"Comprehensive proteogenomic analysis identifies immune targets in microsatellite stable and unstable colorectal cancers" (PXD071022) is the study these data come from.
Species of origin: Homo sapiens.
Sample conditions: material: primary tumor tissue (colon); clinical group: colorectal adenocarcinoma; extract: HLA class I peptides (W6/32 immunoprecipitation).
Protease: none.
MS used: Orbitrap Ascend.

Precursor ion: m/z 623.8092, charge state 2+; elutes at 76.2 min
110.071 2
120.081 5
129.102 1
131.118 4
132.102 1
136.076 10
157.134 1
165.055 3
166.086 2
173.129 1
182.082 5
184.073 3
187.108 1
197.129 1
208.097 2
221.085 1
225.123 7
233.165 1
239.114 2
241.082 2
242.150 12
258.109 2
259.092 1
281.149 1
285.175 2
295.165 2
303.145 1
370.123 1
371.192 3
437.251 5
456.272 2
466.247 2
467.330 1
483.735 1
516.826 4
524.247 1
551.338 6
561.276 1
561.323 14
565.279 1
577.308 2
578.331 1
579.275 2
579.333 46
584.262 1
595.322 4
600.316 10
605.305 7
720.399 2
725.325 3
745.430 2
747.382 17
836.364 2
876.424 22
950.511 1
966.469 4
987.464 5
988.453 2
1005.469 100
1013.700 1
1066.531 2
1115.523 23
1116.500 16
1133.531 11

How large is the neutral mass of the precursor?
1245.604 Da = 2 × (m/z − 1.00728).

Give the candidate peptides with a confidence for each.
- IQEEFYRVY (secure)

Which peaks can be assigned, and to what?
  120.081 F immonium
  136.076 Y immonium
  182.082 y1
  225.123 b2-NH3
  241.082 int EE-H2O
  242.150 b2
  258.109 int QE
  259.092 int EE
  281.149 y2
  371.192 b3
  437.251 y3
  483.735 b7++
  600.316 y4
  747.382 y5
  876.424 y6
  966.469 b7
  987.464 y7-H2O
  1005.469 y7
  1115.523 y8-H2O
  1116.500 y8-NH3
  1133.531 y8

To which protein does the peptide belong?
DNA replication licensing factor MCM6 (MCM6, Q14566), residues 79 to 87.